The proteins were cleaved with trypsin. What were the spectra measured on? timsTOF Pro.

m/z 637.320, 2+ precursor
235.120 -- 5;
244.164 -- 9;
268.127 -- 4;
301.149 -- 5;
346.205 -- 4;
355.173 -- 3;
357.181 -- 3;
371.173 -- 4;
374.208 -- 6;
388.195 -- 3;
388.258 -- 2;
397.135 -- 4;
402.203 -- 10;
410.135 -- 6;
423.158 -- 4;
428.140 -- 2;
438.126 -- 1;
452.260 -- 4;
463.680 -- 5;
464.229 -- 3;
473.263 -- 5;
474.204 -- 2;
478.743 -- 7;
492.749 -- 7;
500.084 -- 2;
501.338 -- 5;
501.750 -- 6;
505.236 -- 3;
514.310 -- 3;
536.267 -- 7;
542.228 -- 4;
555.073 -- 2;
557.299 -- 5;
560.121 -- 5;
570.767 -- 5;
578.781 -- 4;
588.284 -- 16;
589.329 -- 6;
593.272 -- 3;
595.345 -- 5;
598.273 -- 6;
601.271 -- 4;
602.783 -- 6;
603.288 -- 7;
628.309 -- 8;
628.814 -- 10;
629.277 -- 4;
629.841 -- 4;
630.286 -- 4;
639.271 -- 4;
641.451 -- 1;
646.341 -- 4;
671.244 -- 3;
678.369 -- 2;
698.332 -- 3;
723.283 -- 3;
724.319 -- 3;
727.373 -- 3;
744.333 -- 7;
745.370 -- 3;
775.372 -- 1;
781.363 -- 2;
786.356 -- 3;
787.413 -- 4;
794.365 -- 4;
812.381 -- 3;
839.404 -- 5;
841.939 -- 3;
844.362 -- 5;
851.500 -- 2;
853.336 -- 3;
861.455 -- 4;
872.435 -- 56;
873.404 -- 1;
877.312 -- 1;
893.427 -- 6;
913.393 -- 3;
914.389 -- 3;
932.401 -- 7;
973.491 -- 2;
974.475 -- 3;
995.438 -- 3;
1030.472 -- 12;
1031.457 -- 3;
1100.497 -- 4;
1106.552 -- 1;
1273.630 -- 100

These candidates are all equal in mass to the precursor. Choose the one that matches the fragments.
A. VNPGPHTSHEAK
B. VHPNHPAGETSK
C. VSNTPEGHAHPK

C; VSNTPEGHAHPK.

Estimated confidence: very high
Ions assigned: 1273.63 = parent, 872.44 = y8, 1030.47 = b10, 402.20 = b4, 628.81 = parent-17^2, 244.16 = y2, 628.31 = parent-18^2, 893.43 = b9, 589.33 = y5, 301.15 = b3, 452.26 = y4, 578.78 = y11-18^2, 629.28 = int(PEGHAH), 646.34 = y6, 388.20 = y7^2, 973.49 = y9, 775.37 = y7